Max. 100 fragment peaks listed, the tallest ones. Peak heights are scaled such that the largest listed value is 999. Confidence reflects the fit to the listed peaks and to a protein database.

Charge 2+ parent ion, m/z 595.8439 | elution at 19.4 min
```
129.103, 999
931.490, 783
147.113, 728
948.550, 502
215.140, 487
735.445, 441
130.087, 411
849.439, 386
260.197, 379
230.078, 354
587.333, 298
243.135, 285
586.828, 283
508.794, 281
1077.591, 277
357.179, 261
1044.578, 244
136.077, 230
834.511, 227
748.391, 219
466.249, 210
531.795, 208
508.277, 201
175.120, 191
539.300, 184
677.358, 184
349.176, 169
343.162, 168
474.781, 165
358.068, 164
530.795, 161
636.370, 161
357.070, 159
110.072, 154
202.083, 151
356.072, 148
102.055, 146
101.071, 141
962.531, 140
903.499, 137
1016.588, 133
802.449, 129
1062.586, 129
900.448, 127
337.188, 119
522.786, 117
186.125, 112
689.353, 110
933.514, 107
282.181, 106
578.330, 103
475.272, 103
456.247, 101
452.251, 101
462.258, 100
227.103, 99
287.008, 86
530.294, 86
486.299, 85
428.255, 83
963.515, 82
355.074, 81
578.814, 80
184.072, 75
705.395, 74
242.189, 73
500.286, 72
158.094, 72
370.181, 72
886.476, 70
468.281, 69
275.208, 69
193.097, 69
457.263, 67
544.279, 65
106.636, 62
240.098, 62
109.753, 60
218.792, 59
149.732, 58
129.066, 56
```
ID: none found

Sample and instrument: The sample was sourced from Saccharomyces cerevisiae. Sample details: material: mitochondria; genotype: fmp40 deletion; method: Orbitrap Exploris 480, DDA positive mode. The protease used was trypsin. The experiment used HCD for fragmentation.